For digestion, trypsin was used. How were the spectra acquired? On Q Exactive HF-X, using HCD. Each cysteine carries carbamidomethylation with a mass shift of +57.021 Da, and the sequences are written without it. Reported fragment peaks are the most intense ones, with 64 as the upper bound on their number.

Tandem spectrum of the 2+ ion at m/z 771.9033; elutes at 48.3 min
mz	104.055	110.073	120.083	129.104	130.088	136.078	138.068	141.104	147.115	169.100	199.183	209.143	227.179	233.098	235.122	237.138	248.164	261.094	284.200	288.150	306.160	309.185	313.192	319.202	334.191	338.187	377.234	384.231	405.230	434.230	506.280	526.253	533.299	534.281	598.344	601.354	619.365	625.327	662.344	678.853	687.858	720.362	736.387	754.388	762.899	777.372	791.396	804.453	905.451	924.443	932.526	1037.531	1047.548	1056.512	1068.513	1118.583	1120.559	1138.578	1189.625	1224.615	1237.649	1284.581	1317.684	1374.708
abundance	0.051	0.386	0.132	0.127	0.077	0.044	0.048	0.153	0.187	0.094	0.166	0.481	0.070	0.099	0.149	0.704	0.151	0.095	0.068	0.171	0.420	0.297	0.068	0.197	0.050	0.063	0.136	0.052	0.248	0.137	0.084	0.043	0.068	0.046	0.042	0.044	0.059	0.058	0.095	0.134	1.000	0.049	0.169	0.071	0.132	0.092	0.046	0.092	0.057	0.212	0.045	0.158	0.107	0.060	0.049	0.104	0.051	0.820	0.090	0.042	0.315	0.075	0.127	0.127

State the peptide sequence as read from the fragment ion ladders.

At charge 2+, a precursor m/z of 771.9033 gives a neutral mass of 1541.792 Da.

y series, C-terminal residue first, counted from water plus a proton (19.018):
y1 147.115: +128.097 = K
y2 248.164: +101.049 = T
y3 319.202: +71.038 = A
y4 434.230: +115.028 = D
y5 533.299: +99.069 = V
y6 662.344: +129.045 = E
y7 777.372: +115.028 = D
y8 924.443: +147.071 = F
y9 1037.531: +113.088 = L/I
y10 1138.578: +101.047 = T
y11 1237.649: +99.071 = V
y12 1374.708: +137.059 = H
Going from the last y ion to the whole peptide (MH+): 168.09 = a mass that would fit A + P

b series, read from the N-terminus, beginning at a proton (1.007):
b2 169.100: +168.093 = a mass that would fit A + P
b3 306.160: +137.060 = H
b4 405.230: +99.070 = V
b5 506.280: +101.050 = T
b6 619.365: +113.085 = L/I
b 1224.615: +605.250 = a stretch of undetermined residues
Subtracting water and the last b ion from MH+: 300.17 = a stretch of undetermined residues

What the steps support is <gap 168.093>HVTLFDEVDATK; they leave the rest open. L is written for L/I.

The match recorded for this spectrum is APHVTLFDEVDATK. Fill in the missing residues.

168.093 Da is AP, whose residues add up to 168.090.
Its calculated mass is 1541.773 Da, and the precursor gives 1541.792.

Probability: 99%
What each peak is: Imm-H = 110.073, Imm-F = 120.083, y1-H2O = 129.104, y1-NH3 = 130.088, a2 = 141.104, y1 = 147.115, b2 = 169.100, int. HV-CO = 209.143, int. PH = 235.122, int. HV = 237.138, y2 = 248.164, b3-H2O = 288.150, b3 = 306.160, y3 = 319.202, int. PHV = 334.191, int. HVT = 338.187, a4 = 377.234, b4 = 405.230, y4 = 434.230, b5 = 506.280, y5 = 533.299, b6-H2O = 601.354, b6 = 619.365, y6 = 662.344, y12-H2O++ = 678.853, y12++ = 687.858, y13++ = 736.387, p-H2O++ = 762.899, y7 = 777.372, y8 = 924.443, y9 = 1037.531, y10-H2O = 1120.559, y10 = 1138.578, b11 = 1224.615, y11 = 1237.649, y12 = 1374.708